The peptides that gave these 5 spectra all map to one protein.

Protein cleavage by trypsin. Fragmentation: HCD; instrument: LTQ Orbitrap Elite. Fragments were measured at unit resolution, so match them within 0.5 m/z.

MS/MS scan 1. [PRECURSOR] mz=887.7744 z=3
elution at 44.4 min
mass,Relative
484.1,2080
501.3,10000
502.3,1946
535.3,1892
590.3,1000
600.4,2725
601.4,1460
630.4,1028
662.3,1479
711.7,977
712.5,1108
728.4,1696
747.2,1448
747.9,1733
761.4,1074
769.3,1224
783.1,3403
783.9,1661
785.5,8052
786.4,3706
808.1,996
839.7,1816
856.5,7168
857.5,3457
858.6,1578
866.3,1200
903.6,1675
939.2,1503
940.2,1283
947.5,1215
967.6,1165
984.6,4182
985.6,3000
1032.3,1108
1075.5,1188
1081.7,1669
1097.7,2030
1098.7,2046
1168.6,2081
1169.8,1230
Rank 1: YKQDPEWQTM(+15.99)VAALQAGQVPTQR
Probability correct: 99%
Lower-ranked matches: none found
Assignments: 501.3 = y_4 | 600.4 = y_5 | 728.4 = y_6 | 785.5 = y_7 | 856.5 = y_8 | 984.6 = y_9 | 1097.7 = y_10 | 1168.6 = y_11 | 535.3 = b_4 | 761.4 = b_6 | 947.5 = b_7 | 1075.5 = b_8 | 662.3 = b_10^2+ | 747.2 = b_12^2+ | 783.1 = b_13^2+ | 839.7 = b_14^2+ | 903.6 = b_15^2+ | 939.2 = b_16^2+ | 967.6 = b_17^2+ or y_9-NH3 | 502.3 = y_4 13C | 786.4 = y_7 13C | 857.5 = y_8 13C | 985.6 = y_9 13C | 1169.8 = y_11 13C

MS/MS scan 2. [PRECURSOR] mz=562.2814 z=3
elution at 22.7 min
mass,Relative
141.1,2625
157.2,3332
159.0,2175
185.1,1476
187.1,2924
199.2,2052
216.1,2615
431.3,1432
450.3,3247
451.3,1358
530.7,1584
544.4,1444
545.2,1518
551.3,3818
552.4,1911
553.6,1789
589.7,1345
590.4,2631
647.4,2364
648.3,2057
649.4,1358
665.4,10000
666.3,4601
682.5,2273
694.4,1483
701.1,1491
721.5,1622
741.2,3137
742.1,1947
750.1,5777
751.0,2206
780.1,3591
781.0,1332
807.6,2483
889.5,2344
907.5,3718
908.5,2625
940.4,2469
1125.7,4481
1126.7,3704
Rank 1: ADGTSKPSYINTFQR
Probability correct: 99%
Lower-ranked matches: none found
Assignments: 450.3 = y_3 | 551.3 = y_4 | 665.4 = y_5 | 1125.7 = y_9 | 721.5 = y_12^2+ | 750.1 = y_13^2+ | 807.6 = y_14^2+ | 187.1 = b_2 | 907.5 = b_9 | 157.2 = y_1-H2O | 647.4 = y_5-H2O | 159.0 = a_2 | 216.1 = a_3 | 451.3 = y_3 13C | 666.3 = y_5 13C | 908.5 = b_9 13C | 1126.7 = y_9 13C

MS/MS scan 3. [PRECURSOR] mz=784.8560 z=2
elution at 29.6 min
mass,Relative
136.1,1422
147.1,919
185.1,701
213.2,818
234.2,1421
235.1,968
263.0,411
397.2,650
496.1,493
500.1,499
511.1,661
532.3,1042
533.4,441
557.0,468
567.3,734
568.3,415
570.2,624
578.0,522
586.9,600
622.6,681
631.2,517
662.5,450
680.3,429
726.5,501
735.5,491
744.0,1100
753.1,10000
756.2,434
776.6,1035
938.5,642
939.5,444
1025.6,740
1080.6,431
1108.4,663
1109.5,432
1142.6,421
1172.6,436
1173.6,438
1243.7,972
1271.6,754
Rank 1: VYQDRFESM(+15.99)YSK
Probability correct: 99%
Lower-ranked matches: none found
Assignments: 147.1 = y_1 | 234.2 = y_2 | 397.2 = y_3 | 631.2 = y_5 | 532.3 = y_8^2+ | 735.5 = y_11^2+ | 263.0 = b_2 | 662.5 = b_5 | 938.5 = b_7 | 1025.6 = b_8 | 1172.6 = b_9 | 726.5 = y_11-H2O^2+ | 776.6 = precursor-NH3^2+ | 136.1 = Y immonium | 939.5 = b_7 13C

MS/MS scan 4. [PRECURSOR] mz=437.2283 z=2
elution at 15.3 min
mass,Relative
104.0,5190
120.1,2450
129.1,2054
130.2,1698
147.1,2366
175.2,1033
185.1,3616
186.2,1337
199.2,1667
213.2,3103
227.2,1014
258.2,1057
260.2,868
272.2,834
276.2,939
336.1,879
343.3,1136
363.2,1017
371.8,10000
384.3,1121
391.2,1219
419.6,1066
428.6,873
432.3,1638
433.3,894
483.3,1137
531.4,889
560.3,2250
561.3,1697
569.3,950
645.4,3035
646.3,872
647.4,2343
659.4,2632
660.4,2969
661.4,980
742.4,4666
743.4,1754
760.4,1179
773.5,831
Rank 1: MPNGDVIK
Probability correct: 98%
Lower-ranked matches: none found
Assignments: 147.1 = y_1 | 260.2 = y_2 | 531.4 = y_5 | 645.4 = y_6 | 742.4 = y_7 | 371.8 = y_7^2+ | 343.3 = b_3 | 129.1 = y_1-H2O | 428.6 = precursor-H2O^2+ | 646.3 = y_6 13C | 743.4 = y_7 13C

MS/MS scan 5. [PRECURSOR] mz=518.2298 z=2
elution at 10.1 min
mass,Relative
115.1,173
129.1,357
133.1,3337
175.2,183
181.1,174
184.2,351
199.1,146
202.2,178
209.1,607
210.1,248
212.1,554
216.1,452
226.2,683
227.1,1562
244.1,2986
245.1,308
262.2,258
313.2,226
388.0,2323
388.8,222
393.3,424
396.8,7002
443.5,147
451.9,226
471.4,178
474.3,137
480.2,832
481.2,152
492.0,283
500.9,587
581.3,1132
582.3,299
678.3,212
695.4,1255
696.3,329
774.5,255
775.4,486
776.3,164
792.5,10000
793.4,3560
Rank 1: DQPNTSMSR
Probability correct: 99%
Lower-ranked matches: none found
Assignments: 175.2 = y_1 | 262.2 = y_2 | 393.3 = y_3 | 480.2 = y_4 | 581.3 = y_5 | 695.4 = y_6 | 792.5 = y_7 | 396.8 = y_7^2+ | 244.1 = b_2 | 678.3 = y_6-NH3 | 775.4 = y_7-NH3 | 388.0 = y_7-H2O^2+ | 226.2 = b_2-H2O | 227.1 = b_2-NH3 | 216.1 = a_2 | 313.2 = a_3 | 481.2 = y_4 13C | 582.3 = y_5 13C | 696.3 = y_6 13C | 776.3 = y_7-NH3 13C | 793.4 = y_7 13C

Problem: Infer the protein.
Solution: Endoglucanase F (celCCF, P37698, Ruminiclostridium cellulolyticum).

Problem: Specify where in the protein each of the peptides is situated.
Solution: VYQDRFESMYSK (37-48), DQPNTSMSR (123-131), ADGTSKPSYINTFQR (197-211), MPNGDVIK (594-601), YKQDPEWQTMVAALQAGQVPTQR (613-635).

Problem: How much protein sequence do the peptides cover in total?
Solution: The peptides include 67 of the 722 residues of the protein (9%).